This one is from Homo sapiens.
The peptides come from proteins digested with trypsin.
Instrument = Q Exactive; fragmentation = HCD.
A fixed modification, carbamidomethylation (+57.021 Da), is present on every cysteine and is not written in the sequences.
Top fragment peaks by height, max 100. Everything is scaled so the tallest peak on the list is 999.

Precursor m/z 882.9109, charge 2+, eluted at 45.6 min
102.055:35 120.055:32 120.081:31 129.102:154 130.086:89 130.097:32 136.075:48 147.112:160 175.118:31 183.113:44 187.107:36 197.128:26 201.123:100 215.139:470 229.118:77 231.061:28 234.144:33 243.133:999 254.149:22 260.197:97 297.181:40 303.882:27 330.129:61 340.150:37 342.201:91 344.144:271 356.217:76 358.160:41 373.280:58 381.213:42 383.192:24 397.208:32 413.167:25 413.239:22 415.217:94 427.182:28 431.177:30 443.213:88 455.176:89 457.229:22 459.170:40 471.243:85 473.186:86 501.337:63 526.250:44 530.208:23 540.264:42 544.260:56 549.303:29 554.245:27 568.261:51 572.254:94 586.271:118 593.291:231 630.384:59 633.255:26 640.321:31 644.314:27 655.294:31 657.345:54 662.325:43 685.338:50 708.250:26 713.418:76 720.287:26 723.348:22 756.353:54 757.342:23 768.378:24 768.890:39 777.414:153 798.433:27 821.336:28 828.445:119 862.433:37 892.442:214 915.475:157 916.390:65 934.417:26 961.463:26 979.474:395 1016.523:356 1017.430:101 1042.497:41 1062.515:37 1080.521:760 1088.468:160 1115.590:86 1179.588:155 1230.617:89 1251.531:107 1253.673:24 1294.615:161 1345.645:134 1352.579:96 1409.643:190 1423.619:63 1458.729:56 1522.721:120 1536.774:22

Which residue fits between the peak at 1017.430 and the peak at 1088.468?
That is a gap of 71.038, so it matches alanine (A) (residue mass 71.037).

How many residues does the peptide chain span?
15 residues in total.

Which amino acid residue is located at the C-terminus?
K = lysine.

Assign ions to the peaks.
147.112 is y1 +K; 234.144 is y2 +S; 381.213 is y3 +F; 593.291 is y5 +PD; 756.353 is y6 +Y; 916.390 is y7 +C; 1017.430 is y8 +T; 1088.468 is y9 +A; 1251.531 is y10 +Y; 1352.579 is y11 +T; 1423.619 is y12 +A; 243.133 is b2 +IE; 342.201 is b3 +V; 413.239 is b4 +A; 129.102 is y1-H2O; 130.086 is y1-NH3; 215.139 is a2; 102.055 is Imm-E; 120.081 is Imm-F; 136.075 is Imm-Y

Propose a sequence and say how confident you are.
IEVATYATCYPDFSK
Match confidence: near certain
Next best: none

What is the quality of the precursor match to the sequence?
The calculated m/z comes out at 882.9111, for an error of -0.2 ppm.

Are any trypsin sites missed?
Missed cleavages: none.

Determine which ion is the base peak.
The ion b2 accounts for m/z 243.133: the first 2 residues (IE), charge 1+.